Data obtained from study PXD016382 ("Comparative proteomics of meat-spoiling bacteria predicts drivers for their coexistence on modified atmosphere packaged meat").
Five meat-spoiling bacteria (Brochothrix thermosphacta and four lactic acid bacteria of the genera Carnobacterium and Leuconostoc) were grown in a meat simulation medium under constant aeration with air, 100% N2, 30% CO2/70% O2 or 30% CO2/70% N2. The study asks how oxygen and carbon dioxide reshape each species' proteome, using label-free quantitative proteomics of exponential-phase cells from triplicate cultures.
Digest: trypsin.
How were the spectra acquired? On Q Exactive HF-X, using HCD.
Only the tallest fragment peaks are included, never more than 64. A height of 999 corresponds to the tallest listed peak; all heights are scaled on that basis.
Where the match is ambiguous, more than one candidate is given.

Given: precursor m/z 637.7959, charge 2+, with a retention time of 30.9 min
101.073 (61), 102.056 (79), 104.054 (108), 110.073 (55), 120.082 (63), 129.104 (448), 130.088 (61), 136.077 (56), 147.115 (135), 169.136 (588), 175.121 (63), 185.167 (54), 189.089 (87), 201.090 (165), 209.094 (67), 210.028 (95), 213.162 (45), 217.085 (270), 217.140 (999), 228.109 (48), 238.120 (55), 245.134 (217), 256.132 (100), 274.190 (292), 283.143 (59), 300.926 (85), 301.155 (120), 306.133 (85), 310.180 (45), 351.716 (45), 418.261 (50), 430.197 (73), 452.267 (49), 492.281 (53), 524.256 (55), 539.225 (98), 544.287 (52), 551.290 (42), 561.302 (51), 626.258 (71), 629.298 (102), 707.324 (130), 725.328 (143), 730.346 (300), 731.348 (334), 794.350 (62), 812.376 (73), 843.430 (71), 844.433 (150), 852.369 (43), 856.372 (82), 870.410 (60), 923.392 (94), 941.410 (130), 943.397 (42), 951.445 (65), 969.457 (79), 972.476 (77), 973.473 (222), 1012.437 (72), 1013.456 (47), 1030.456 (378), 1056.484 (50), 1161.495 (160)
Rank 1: IMGNETHSVSEA
Probability: 99%
Lower-ranked matches: none in contention
PTMs: none
Error: +12.8 ppm
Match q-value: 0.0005
Peptide ends: one end was not made by the enzyme
Interpreted peaks: 102.056 [imm. E], 104.054 [imm. M], 110.073 [imm. H], 201.090 [y2-H2O], 217.140 [a2], 245.134 [b2], 306.133 [y3], 430.197 [y8^2], 629.298 [y6], 730.346 [y7], 852.369 [b8-H2O], 951.445 [b9-H2O], 969.457 [b9], 1012.437 [y10-H2O], 1030.456 [y10], 1056.484 [b10], 1161.495 [y11]